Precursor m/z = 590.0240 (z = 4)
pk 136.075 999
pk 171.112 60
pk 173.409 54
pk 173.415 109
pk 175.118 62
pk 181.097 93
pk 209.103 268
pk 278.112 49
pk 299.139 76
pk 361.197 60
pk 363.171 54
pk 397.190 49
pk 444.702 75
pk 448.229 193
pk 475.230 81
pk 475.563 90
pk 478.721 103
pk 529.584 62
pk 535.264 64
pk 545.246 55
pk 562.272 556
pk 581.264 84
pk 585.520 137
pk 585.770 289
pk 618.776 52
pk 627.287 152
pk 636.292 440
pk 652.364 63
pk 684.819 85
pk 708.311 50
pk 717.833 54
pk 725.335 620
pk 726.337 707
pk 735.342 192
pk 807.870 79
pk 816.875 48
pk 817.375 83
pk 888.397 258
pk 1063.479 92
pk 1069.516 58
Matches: {"AHSFVNHYISDPTYYNSWR": "confident"}
Mods: none
Chemical formula: C109H145N29O31
Mass error: +0.3 ppm
Matched intensity: 86%
Bond coverage: 12 of 18
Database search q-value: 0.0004
From protein: Protein sidekick-2 (SDK2, Q58EX2)
Taxon: Homo sapiens
Measured neutral mass: 2356.067 Da
Stretches of unproven order: A1-H2, S3-H7, S10-D11
Fragment matches: y1 175.118, y2 361.197, y3 448.229, y4 562.272, y5 725.335, y5²⁺ 363.171, y6 888.397, y6²⁺ 444.702, b2 209.103, b7²⁺ 397.190, b8²⁺ 478.721, b9 1069.516, b9²⁺ 535.264, b11²⁺ 636.292, b12²⁺ 684.819, b13²⁺ 735.342, b14²⁺ 816.875, y4-NH3 545.246, y5-NH3 708.311, b11-H2O²⁺ 627.287, b13-H2O²⁺ 726.337, b14-H2O²⁺ 807.870, precursor-H2O⁴⁺ 585.520, precursor-NH3⁴⁺ 585.770, YN internal 278.112, imm(Y) 136.075, b14²⁺ isotope 817.375

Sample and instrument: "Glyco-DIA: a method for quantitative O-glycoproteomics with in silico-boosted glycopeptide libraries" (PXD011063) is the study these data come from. Species of origin: Homo sapiens. Serum digested with trypsin after RapiGest, reduction and alkylation; C18 cleanup; neuraminidase desialylation; Jacalin lectin weak affinity chromatography for T/Tn glycopeptides; high-pH fractionation; Orbitrap Fusion HCD DDA. Conditions of this sample: material: cells; extract: tryptic digest, VVA lectin enrichment (Tn glycopeptides). The sample was digested using trypsin. Instrument: Orbitrap Fusion; fragmentation: HCD.